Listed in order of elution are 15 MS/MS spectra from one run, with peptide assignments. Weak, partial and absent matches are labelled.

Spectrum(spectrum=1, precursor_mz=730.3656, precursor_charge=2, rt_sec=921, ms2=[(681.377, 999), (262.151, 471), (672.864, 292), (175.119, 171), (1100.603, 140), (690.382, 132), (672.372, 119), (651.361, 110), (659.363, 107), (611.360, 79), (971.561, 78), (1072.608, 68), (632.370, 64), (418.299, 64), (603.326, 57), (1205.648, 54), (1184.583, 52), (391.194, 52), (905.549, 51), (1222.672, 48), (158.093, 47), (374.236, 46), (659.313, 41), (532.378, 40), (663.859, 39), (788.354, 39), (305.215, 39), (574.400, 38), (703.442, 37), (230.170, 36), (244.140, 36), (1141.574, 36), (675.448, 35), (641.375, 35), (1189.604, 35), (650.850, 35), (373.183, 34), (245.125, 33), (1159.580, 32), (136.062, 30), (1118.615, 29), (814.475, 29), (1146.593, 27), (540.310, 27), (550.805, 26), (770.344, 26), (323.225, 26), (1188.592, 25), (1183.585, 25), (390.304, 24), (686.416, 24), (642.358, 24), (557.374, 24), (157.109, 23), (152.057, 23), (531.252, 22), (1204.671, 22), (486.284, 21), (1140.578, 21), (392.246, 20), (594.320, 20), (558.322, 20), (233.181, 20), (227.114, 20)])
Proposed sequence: [TMTpro]-LREQGT[Phospho]ESR
Confidence: 99%
Peak labels:
175.119 y1
262.151 y2
391.194 y3
418.299 b1
574.400 b2
703.442 b3
157.109 y1-H2O
158.093 y1-NH3
244.140 y2-H2O
245.125 y2-NH3
373.183 y3-H2O
531.252 y5-H3PO4
659.313 y6-H3PO4
788.354 y7-H3PO4
557.374 b2-NH3
686.416 b3-NH3
814.475 b4-NH3
971.561 b6-H3PO4
486.284 b6-H3PO4²⁺
1100.603 b7-H3PO4
550.805 b7-H3PO4²⁺
594.320 b8-H3PO4²⁺
390.304 a1
675.448 a3
681.377 parent-H3PO4²⁺
305.215 intact tag

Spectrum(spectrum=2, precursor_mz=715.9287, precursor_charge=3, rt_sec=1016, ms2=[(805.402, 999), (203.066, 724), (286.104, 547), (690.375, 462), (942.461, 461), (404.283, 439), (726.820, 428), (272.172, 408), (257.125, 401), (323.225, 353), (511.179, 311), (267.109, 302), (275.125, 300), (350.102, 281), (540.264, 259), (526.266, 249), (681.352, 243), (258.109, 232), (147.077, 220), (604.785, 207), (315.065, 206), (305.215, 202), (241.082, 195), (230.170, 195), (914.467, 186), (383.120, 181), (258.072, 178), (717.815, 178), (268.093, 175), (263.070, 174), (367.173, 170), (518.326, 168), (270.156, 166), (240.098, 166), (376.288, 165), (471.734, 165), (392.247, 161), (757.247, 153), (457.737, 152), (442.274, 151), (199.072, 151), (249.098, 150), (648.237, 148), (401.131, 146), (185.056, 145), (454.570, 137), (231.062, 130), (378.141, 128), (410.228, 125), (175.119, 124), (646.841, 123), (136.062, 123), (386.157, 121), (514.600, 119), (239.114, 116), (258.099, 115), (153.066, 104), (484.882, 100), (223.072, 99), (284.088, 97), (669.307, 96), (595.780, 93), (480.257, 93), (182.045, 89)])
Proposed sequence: [TMTpro]-VNGDDHHEEDMDM[Oxidation]S[Phospho]D
Confidence: 90%
Close rivals: [TMTpro]-VNGDDHHEEDM[Oxidation]DMS[Phospho]D 10%
The doubt is over which residue is modified.
Peak labels (first sequence):
404.283 b1
518.326 b2
690.375 b4
805.402 b5
942.461 b6
471.734 b6²⁺
540.264 b7²⁺
604.785 b8²⁺
669.307 b9²⁺
726.820 b10²⁺
203.066 y2-H3PO4
350.102 y3-H3PO4
595.780 b8-H2O²⁺
717.815 b10-H2O²⁺
376.288 a1
914.467 a6
511.179 int(HEED)
305.215 intact tag

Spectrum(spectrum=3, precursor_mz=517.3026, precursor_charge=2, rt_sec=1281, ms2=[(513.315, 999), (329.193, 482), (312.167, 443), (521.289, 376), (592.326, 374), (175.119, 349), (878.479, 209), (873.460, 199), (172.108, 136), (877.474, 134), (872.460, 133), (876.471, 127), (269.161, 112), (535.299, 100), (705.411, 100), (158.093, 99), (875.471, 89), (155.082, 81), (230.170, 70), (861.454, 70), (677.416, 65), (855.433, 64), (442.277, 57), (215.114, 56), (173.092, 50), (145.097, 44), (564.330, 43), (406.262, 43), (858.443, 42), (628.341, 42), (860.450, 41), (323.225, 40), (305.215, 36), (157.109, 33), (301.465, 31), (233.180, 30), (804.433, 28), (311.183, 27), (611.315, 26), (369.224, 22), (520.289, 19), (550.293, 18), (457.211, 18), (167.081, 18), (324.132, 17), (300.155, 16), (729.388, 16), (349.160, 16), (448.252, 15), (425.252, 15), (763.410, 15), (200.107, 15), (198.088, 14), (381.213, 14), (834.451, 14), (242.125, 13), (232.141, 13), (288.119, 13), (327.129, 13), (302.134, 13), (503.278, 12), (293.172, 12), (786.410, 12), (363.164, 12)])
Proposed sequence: [TMTpro]-TDAIPGR
Confidence: 99%
Peak labels:
175.119 y1
232.141 y2
329.193 y3
442.277 y4
513.315 y5
628.341 y6
406.262 b1
521.289 b2
592.326 b3
705.411 b4
157.109 y1-H2O
158.093 y1-NH3
215.114 y2-NH3
311.183 y3-H2O
312.167 y3-NH3
425.252 y4-NH3
611.315 y6-NH3
503.278 b2-H2O
564.330 a3
677.416 a4
155.082 int(PG)
300.155 int(DAI)
305.215 intact tag

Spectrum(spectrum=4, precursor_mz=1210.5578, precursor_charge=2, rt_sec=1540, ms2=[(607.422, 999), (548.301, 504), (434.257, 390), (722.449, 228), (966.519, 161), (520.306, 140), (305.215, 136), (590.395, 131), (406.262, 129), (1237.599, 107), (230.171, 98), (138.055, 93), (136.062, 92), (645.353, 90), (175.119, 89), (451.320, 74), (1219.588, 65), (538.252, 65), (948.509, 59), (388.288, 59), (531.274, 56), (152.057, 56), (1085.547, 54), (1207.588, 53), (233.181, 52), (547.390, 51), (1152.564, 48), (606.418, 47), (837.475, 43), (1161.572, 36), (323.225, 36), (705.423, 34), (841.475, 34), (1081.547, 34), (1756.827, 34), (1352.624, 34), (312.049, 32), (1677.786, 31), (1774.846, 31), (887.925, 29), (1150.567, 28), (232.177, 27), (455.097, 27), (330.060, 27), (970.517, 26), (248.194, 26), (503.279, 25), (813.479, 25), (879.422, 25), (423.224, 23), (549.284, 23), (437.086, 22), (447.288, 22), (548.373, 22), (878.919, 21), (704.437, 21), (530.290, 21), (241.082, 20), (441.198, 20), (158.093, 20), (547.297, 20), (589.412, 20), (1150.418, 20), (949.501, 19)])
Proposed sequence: [TMTpro]-ENPPVEDSS[Phospho]DEDDK[TMTpro]R
Confidence: 65%
Close rivals: [TMTpro]-ENPPVEDS[Phospho]SDEDDK[TMTpro]R 30%
The doubt is over which residue is modified.
Peak labels (first sequence):
175.119 y1
607.422 y2
722.449 y3
837.475 y4
966.519 y5
1081.547 y6
434.257 b1
548.301 b2
645.353 b3
841.475 b5
970.517 b6
1085.547 b7
158.093 y1-NH3
589.412 y2-H2O
590.395 y2-NH3
704.437 y3-H2O
705.423 y3-NH3
948.509 y5-H2O
949.501 y5-NH3
1150.567 y7-H3PO4
1237.599 y8-H3PO4
1352.624 y9-H3PO4
1677.786 y12-H3PO4
1774.846 y13-H3PO4
887.925 y13-H3PO4²⁺
530.290 b2-H2O
531.274 b2-NH3
406.262 a1
520.306 a2
813.479 a5
1161.572 parent-H3PO4²⁺
423.224 int(PPVE)
441.198 int(PVED)
538.252 int(PPVED)
305.215 intact tag

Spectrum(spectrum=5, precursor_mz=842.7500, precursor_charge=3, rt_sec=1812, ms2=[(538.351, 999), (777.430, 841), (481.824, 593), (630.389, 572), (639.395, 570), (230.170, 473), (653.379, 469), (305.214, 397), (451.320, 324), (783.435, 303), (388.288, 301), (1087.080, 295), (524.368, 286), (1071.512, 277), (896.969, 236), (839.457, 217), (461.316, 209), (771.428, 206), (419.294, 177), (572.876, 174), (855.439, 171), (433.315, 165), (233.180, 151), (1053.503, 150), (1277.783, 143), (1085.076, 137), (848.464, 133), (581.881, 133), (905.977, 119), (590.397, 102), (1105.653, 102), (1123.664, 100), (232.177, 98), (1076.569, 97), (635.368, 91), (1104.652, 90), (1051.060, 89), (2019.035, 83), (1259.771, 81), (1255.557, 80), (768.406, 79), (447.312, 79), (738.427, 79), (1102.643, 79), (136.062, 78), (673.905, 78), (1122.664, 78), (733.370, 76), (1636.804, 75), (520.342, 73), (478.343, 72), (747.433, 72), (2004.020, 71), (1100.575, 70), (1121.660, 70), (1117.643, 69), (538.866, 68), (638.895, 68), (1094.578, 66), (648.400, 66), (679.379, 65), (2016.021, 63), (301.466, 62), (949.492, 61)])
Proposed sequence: [TMTpro]-RK[TMTpro]S[Phospho]LSDS[Phospho]ESDDSK[TMTpro]
Confidence: 50%
Close rivals: [TMTpro]-RK[TMTpro]S[Phospho]LSDSES[Phospho]DDSK[TMTpro] 45%
The doubt is over which residue is modified.
Peak labels (first sequence):
451.320 y1
538.351 y2
653.379 y3
768.406 y4
855.439 y5
461.316 b1
447.312 b2²⁺
520.342 y2-H2O
635.368 y3-H2O
1053.503 y7-H3PO4
1255.557 y9-H3PO4
481.824 b3-H3PO4²⁺
581.881 b5-H3PO4²⁺
1277.783 b6-H3PO4
639.395 b6-H3PO4²⁺
679.379 b6-H2O²⁺
305.214 intact tag

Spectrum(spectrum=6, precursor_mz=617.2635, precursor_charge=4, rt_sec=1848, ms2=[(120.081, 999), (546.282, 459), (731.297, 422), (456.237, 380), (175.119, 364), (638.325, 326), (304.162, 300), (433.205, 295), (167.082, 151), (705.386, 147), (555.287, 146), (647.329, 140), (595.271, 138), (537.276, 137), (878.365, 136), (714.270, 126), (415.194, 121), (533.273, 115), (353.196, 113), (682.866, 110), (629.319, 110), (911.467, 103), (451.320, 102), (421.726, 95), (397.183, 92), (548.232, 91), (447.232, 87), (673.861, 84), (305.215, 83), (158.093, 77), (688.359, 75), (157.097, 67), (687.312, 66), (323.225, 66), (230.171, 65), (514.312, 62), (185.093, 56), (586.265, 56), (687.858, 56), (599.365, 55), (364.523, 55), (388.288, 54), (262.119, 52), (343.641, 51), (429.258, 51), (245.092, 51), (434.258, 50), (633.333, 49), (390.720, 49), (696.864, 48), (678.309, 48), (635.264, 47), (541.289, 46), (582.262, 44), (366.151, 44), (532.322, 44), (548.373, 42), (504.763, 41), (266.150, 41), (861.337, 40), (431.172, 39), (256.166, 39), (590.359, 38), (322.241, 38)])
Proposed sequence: [TMTpro]-ERDHS[Phospho]PTPSVFNS[Phospho]DEER
Confidence: 99%
Peak labels:
175.119 y1
304.162 y2
433.205 y3
548.232 y4
434.258 b1
590.359 b2
705.386 b3
353.196 b3²⁺
421.726 b4²⁺
158.093 y1-NH3
415.194 y3-H2O
731.297 y6-H3PO4
366.151 y6-H3PO4²⁺
878.365 y7-H3PO4
688.359 b3-NH3
911.467 b5-H3PO4
456.237 b5-H3PO4²⁺
504.763 b6-H3PO4²⁺
555.287 b7-H3PO4²⁺
595.271 b7-H2O²⁺
647.329 b9-H3PO4²⁺
687.312 b9-H2O²⁺
696.864 b10-H3PO4²⁺
157.097 int(PS-CO)
167.082 int(PS-H2O)
185.093 int(PS)
262.119 int(FN)
120.081 immonium F
305.215 intact tag

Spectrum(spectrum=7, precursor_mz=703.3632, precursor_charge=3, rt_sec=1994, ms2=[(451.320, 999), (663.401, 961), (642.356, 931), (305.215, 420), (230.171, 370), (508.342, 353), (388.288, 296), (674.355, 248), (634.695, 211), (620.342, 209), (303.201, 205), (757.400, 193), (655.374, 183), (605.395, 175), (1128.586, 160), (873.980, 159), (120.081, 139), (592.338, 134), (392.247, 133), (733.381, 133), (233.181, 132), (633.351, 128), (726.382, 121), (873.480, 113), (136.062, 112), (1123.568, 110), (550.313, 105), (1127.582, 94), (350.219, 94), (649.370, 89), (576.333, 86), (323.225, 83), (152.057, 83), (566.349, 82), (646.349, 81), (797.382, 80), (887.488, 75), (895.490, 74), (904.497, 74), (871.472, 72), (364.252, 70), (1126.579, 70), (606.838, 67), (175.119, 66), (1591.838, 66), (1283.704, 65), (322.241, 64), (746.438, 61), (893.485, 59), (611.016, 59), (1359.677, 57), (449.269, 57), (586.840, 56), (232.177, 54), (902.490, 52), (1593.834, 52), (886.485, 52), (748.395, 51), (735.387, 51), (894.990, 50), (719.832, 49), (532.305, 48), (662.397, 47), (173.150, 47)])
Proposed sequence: [TMTpro]-SGM[Oxidation]NSPLRTT[Phospho]PDK[TMTpro]
Confidence: 85%
Close rivals: [TMTpro]-SGM[Oxidation]NSPLRT[Phospho]TPDK[TMTpro] 10%
The doubt is over which residue is modified.
Peak labels (first sequence):
451.320 y1
566.349 y2
663.401 y3
392.247 b1
449.269 b2
797.382 b5
746.438 y4-H3PO4
532.305 b3-CH4SO
646.349 b4-CH4SO
733.381 b5-CH4SO
674.355 b10-H3PO4²⁺
364.252 a1
305.215 intact tag

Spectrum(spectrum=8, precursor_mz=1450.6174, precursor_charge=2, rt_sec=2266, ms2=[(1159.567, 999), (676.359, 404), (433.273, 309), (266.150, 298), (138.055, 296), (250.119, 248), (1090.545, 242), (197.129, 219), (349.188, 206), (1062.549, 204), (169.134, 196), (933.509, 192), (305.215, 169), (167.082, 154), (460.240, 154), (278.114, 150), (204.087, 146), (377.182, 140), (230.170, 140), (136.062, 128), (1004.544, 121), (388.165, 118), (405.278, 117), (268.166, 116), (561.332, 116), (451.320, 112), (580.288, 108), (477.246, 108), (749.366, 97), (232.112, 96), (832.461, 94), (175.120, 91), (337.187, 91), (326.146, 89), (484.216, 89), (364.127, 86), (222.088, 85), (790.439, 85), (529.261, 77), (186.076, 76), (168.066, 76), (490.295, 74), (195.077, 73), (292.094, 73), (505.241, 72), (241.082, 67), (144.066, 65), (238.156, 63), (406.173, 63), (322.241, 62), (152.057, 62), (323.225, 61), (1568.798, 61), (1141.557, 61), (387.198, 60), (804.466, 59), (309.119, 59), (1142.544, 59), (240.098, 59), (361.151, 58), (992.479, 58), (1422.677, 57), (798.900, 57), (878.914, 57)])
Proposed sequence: [TMTpro]-QGADREES[Phospho]PM[Oxidation]TGVC[Carbamidomethyl]VQQS[Phospho]PVASS
Confidence: 85%
Peak labels:
460.240 y5
433.273 b1
490.295 b2
561.332 b3
676.359 b4
832.461 b5
1090.545 b7
529.261 y6-H3PO4
1159.567 b8-H3PO4
405.278 a1
804.466 a5
1062.549 a7
268.166 int(PVA)
364.127 int(S[Phospho]PV)
388.165 int(C[Carbamidomethyl]VQ)
305.215 intact tag

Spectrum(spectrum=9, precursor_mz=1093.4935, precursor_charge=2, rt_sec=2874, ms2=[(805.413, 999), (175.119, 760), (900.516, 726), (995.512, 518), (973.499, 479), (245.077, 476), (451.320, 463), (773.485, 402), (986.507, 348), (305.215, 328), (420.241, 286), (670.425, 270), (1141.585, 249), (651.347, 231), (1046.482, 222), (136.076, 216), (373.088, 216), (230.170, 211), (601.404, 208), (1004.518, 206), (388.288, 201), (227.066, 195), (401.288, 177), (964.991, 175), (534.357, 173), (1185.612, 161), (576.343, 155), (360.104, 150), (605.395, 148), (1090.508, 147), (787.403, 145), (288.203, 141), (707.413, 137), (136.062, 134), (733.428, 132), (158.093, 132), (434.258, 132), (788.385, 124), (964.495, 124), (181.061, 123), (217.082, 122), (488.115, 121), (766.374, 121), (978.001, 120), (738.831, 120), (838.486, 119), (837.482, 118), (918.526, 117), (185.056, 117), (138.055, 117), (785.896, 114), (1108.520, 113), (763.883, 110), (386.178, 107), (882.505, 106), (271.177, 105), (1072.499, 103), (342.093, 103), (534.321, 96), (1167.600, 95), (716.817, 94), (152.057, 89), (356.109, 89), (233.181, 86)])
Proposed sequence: [TMTpro]-DRGGDTS[Phospho]DTES[Phospho]SIIIR
Confidence: 70%
Close rivals: [TMTpro]-DRGGDT[Phospho]SDTES[Phospho]SIIIR 25%
The doubt is over which residue is modified.
Peak labels (first sequence):
175.119 y1
288.203 y2
401.288 y3
601.404 y5
420.241 b1
576.343 b2
805.413 b5
158.093 y1-NH3
271.177 y2-NH3
670.425 y6-H3PO4
900.516 y8-H3PO4
787.403 b5-H2O
788.385 b5-NH3
1090.508 b8-H3PO4
386.178 int(RGGD)
305.215 intact tag

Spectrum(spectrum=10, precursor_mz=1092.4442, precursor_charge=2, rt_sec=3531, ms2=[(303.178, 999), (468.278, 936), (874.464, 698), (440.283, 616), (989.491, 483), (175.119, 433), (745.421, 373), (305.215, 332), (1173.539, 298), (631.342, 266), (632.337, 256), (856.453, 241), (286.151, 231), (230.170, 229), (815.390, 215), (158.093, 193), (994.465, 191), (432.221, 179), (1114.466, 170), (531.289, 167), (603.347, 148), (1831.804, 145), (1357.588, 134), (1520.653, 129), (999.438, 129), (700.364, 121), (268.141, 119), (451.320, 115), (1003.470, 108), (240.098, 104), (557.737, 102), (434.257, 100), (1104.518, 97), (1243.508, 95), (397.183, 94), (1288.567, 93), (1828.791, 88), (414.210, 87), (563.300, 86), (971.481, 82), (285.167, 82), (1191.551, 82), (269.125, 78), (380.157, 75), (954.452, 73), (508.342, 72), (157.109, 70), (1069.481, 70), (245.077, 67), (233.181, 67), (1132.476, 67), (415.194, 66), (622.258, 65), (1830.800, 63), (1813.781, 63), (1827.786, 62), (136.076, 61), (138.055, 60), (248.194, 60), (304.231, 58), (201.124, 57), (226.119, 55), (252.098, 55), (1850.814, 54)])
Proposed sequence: [TMTpro]-YYS[Phospho]DS[Phospho]DDELTVEQR
Confidence: 99%
Peak labels:
175.119 y1
303.178 y2
432.221 y3
531.289 y4
632.337 y5
745.421 y6
874.464 y7
989.491 y8
1104.518 y9
468.278 b1
631.342 b2
157.109 y1-H2O
158.093 y1-NH3
285.167 y2-H2O
286.151 y2-NH3
414.210 y3-H2O
415.194 y3-NH3
856.453 y7-H2O
971.481 y8-H2O
1173.539 y10-H3PO4
1288.567 y11-H3PO4
700.364 b3-H3PO4
815.390 b4-H3PO4
440.283 a1
603.347 a2
201.124 int(TV)
245.077 int(DE)
136.076 immonium Y
305.215 intact tag

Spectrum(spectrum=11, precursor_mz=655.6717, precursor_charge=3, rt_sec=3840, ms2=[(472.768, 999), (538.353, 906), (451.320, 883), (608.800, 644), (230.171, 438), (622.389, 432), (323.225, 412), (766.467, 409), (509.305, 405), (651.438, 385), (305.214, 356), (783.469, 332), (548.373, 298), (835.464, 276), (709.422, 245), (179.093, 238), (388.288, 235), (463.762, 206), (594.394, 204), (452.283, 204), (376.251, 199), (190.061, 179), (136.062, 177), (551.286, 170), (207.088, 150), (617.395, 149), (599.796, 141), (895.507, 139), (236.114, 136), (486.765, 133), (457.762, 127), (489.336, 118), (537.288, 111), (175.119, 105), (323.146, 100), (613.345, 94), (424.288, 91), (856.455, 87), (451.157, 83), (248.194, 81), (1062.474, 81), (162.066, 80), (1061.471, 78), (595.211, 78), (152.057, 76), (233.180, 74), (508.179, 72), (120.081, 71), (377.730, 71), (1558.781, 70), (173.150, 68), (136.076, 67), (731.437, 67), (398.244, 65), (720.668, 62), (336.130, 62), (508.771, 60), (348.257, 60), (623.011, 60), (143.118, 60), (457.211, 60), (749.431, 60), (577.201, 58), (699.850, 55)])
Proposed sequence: [TMTpro]-FGISGS[Phospho]HEDLSK[TMTpro]
Confidence: 98%
Peak labels:
451.320 y1
538.353 y2
651.438 y3
766.467 y4
895.507 y5
452.283 b1
509.305 b2
622.389 b3
709.422 b4
749.431 y4-NH3
835.464 b6-H3PO4
486.765 b7-H3PO4²⁺
551.286 b8-H3PO4²⁺
608.800 b9-H3PO4²⁺
424.288 a1
594.394 a3
623.011 parent-H3PO4³⁺
120.081 immonium F
305.214 intact tag

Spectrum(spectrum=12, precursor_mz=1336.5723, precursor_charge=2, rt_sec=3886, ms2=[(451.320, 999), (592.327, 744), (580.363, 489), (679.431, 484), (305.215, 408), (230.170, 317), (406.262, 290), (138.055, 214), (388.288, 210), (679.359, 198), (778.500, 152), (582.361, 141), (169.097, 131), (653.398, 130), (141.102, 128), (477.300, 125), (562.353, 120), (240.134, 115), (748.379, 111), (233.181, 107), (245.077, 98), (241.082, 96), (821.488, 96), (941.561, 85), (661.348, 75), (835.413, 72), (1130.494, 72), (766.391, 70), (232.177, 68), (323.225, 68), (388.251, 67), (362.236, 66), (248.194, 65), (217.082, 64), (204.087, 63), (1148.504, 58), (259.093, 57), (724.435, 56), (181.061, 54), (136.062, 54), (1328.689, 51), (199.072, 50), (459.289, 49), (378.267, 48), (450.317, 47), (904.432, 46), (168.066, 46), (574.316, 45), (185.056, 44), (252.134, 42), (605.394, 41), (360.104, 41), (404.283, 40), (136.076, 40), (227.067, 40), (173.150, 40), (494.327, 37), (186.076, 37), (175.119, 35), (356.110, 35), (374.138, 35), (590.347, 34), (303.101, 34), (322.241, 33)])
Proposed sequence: [TMTpro]-TADSSS[Phospho]S[Phospho]EDEEEYVVEK[TMTpro]
Confidence: 95%
Peak labels:
451.320 y1
580.363 y2
679.431 y3
778.500 y4
941.561 y5
1328.689 y8
406.262 b1
477.300 b2
592.327 b3
679.359 b4
766.391 b5
562.353 y2-H2O
459.289 b2-H2O
574.316 b3-H2O
661.348 b4-H2O
748.379 b5-H2O
835.413 b6-H3PO4
378.267 a1
217.082 int(ED-CO)
227.067 int(ED-H2O)
241.082 int(EE-H2O)
245.077 int(ED)
259.093 int(EE)
136.076 immonium Y
305.215 intact tag

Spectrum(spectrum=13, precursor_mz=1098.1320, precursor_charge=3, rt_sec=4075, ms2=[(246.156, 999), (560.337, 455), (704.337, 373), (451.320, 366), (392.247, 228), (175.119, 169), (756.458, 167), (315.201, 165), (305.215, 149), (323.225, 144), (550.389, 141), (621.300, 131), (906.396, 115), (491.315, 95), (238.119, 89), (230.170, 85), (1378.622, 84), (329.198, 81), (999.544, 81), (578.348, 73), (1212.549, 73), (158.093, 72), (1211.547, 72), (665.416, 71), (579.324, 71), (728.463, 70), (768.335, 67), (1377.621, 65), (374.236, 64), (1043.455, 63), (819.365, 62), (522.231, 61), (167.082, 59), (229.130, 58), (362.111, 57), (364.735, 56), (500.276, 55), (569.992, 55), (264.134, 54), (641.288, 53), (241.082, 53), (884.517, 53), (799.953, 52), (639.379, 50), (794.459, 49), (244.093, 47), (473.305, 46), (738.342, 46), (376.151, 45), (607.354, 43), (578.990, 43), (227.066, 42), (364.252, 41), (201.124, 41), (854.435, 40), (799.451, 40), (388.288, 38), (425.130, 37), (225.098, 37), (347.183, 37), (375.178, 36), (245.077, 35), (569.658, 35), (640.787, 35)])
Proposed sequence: [TMTpro]-SVS[Phospho]PVQDLDDDTPPS[Phospho]PAHSDM[Oxidation]PYDAR
Confidence: 35%
Close rivals: [TMTpro]-SVS[Phospho]PVQDLDDDTPPSPAHS[Phospho]DM[Oxidation]PYDAR 25%; [TMTpro]-SVS[Phospho]PVQDLDDDT[Phospho]PPSPAHSDM[Oxidation]PYDAR 25%
The doubt is over which residue is modified.
Peak labels (first sequence):
175.119 y1
246.156 y2
621.300 y5
768.335 y6
392.247 b1
491.315 b2
854.435 b5
158.093 y1-NH3
229.130 y2-NH3
704.337 y6-CH4SO
819.365 y7-CH4SO
906.396 y8-CH4SO
1043.455 y9-CH4SO
1211.547 y11-CH4SO
473.305 b2-H2O
560.337 b3-H3PO4
756.458 b5-H3PO4
884.517 b6-H3PO4
999.544 b7-H3PO4
364.252 a1
225.098 int(HS)
244.093 int(QD)
362.111 int(PPS[Phospho])
376.151 int(PYD)
305.215 intact tag
1212.549 y11-CH4SO+i

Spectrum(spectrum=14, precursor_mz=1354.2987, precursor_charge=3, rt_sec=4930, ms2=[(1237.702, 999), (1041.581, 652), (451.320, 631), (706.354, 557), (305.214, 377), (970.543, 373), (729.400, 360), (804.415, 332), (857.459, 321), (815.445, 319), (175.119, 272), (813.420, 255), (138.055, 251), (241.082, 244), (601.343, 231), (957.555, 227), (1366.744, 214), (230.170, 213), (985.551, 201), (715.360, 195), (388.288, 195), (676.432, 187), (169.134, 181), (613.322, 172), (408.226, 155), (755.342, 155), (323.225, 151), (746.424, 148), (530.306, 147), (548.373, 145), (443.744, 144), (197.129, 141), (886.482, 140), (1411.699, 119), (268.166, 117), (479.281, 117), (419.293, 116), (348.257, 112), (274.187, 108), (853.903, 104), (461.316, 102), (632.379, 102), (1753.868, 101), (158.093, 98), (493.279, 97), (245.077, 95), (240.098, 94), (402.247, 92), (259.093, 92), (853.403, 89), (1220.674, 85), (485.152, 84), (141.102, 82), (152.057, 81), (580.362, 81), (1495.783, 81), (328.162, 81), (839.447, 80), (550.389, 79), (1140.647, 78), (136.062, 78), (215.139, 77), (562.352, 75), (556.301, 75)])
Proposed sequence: [TMTpro]-RGNNS[Phospho]AVGSNADLT[Phospho]IEEDEEEEPVALQQAQQVR
Confidence: 45%
Close rivals: [TMTpro]-RGNNS[Phospho]AVGS[Phospho]NADLTIEEDEEEEPVALQQAQQVR 40%
The doubt is over which residue is modified.
Peak labels (first sequence):
175.119 y1
274.187 y2
402.247 y3
530.306 y4
601.343 y5
729.400 y6
857.459 y7
970.543 y8
1041.581 y9
1140.647 y10
1237.702 y11
1366.744 y12
1495.783 y13
1753.868 y15
461.316 b1
632.379 b3
746.424 b4
158.093 y1-NH3
1220.674 y11-NH3
815.445 b5-H3PO4
408.226 b5-H3PO4²⁺
886.482 b6-H3PO4
443.744 b6-H3PO4²⁺
985.551 b7-H3PO4
493.279 b7-H3PO4²⁺
715.360 b12-H3PO4²⁺
755.342 b12-H2O²⁺
169.134 int(PV-CO)
197.129 int(PV)
241.082 int(EE-H2O)
245.077 int(ED)
259.093 int(EE)
268.166 int(PVA)
328.162 int(QQA)
305.214 intact tag

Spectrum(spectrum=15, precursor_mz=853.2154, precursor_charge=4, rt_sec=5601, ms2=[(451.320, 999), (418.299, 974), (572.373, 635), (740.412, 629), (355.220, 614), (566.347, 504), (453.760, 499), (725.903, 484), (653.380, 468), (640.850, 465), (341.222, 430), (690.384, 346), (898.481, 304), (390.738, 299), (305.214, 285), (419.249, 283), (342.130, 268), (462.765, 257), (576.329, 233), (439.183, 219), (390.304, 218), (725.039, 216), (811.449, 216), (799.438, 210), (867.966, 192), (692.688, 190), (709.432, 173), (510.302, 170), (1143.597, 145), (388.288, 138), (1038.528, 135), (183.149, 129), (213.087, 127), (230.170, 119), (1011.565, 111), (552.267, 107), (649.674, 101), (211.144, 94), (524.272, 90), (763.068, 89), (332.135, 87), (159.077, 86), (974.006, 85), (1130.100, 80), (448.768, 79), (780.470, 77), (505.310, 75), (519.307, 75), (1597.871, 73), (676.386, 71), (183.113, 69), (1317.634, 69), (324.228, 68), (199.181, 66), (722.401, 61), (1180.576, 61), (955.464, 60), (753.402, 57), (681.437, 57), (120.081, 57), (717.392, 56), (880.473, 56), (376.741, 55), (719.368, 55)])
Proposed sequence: [TMTpro]-LPGHAGSINEVAFHPDEPIILSASSDK[TMTpro]
Confidence: 99%
Peak labels:
451.320 y1
566.347 y2
653.380 y3
740.412 y4
811.449 y5
898.481 y6
1011.565 y7
1130.100 y18²⁺
418.299 b1
572.373 b3
709.432 b4
355.220 b4²⁺
780.470 b5
390.738 b5²⁺
419.249 b6²⁺
462.765 b7²⁺
519.307 b8²⁺
576.329 b9²⁺
640.850 b10²⁺
690.384 b11²⁺
725.903 b12²⁺
1597.871 b13
799.438 b13²⁺
867.966 b14²⁺
974.006 b16²⁺
649.674 b16³⁺
1038.528 b17²⁺
692.688 b17³⁺
725.039 b18³⁺
1143.597 b19²⁺
722.401 y4-H2O
880.473 y6-H2O
453.760 b7-H2O²⁺
510.302 b8-H2O²⁺
717.392 b12-NH3²⁺
390.304 a1
681.437 a4
159.077 int(SA)
183.149 int(PI-CO)
211.144 int(PI)
213.087 int(PD)
324.228 int(PII)
342.130 int(PDE)
439.183 int(PDEP)
552.267 int(PDEPI)
120.081 immonium F
305.214 intact tag

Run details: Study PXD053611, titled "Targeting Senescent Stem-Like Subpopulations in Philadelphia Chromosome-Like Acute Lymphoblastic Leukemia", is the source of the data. Material from Mus musculus was analysed. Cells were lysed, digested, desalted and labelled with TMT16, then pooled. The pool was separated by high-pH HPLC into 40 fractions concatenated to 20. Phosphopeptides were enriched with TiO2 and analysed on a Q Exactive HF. Experimental condition: run type: fraction series; material: leukemia cells from xenograft; health: CRLF2-rearranged Ph-like B-cell acute lymphoblastic leukemia; treatment: ruxolitinib in vivo; extract: TiO2 phosphopeptide enrichment; mixed channels: ruxolitinib 0, 3, 7, 28, 56 days in two xenograft models; fraction: 5. Enzyme used for proteolysis: trypsin. The spectra come from Q Exactive HF, and fragmentation was by HCD.